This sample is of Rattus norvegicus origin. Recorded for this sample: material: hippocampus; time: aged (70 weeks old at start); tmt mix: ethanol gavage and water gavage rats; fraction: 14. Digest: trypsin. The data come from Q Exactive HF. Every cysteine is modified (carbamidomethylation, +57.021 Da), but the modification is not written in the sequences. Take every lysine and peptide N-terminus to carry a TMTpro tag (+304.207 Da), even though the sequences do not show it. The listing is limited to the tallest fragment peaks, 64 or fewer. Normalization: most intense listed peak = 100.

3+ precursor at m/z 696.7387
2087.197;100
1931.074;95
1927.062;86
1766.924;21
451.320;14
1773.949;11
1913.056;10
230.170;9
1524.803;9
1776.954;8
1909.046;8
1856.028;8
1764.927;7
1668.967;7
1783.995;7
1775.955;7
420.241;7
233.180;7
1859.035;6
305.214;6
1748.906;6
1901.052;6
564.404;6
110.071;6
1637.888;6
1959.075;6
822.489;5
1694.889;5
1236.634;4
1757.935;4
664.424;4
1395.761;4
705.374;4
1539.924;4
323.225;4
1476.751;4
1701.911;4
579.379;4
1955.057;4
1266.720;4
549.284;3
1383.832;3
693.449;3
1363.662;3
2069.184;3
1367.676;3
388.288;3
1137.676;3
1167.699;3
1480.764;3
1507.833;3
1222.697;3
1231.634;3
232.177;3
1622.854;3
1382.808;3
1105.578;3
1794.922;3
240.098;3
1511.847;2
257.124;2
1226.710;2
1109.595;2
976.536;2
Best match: DEGVKEEELK
Certainty: very likely, 90%
Could also be: -
Formula: C73[13C]21H157N15[15N]6O30
Precursor mass error: +0.5 ppm
Explained intensity: 15%
Cleavages seen: 8 of 9
Organism: Rattus norvegicus
Observed mass: 2087.194 Da
Marked peaks: 451.320 = y1 | 1524.803 = b8 | 1668.967 = y9 | 420.241 = b1 | 305.214 = intact tag | 564.404 = y2 | 1637.888 = b9 | 822.489 = y4 | 1395.761 = b7 | 705.374 = b4 | 1539.924 = y8 | 1266.720 = b6 | 549.284 = b2 | 1383.832 = y6 | 693.449 = y3 | 1137.676 = b5